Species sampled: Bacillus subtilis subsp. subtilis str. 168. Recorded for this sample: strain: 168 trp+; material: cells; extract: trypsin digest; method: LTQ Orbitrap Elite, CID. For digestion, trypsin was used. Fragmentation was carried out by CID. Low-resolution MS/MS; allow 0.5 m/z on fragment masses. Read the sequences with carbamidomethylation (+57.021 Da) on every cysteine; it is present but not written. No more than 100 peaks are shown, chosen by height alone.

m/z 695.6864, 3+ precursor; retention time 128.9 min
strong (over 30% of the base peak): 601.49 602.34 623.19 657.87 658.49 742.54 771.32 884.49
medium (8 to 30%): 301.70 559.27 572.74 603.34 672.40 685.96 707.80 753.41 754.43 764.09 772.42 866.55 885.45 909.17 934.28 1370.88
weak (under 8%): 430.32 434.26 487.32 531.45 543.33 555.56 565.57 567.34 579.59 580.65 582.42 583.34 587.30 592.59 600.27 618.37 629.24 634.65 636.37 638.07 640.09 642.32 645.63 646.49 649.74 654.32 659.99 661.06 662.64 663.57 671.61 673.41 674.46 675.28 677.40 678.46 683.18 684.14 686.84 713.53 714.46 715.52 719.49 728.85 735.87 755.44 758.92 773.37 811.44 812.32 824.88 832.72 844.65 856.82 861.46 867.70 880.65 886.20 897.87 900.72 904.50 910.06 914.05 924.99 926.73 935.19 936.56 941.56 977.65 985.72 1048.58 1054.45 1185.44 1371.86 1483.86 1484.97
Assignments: y(3) (434.26) | y(5) (602.34) | y(5)++ (301.70) | y(6) (715.52) | y(10)++ (572.74) | y(11)++ (601.49) | y(13)++ (707.80) | y(14)++ (764.09) | y(17)++ (914.05) | b(5) (559.27) | b(6) (672.40) | b(7) (771.32) | b(8) (884.49) | b(9) (941.56) | b(13) (1370.88) | b(13)++ (685.96) | b(14) (1483.86) | b(14)++ (742.54) | b(6)-H2O (654.32) | b(7)-H2O (753.41) | b(8)-H2O (866.55) | b(7)-NH3 or y(7)-H2O (754.43) | y(5) 13C (603.34) | b(6) 13C (673.41) | b(8)-H2O 13C (867.70) | b(8) 13C (885.45) | b(13) 13C (1371.86) | b(14) 13C (1484.97)
Likeliest peptide: EEDGQLVLGPFQGLPACVR (near certain)
Molecular formula: C91H145N25O29S | Precursor mass error: +0.6 ppm | Intensity explained: 55% | Cleavages seen: 9 of 18 | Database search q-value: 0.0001 | Protein match: Protein YtsP (ytsP, O34553) | Protein positions: 60-78 | Protein's organism: Bacillus subtilis | Measured neutral mass: 2084.037 Da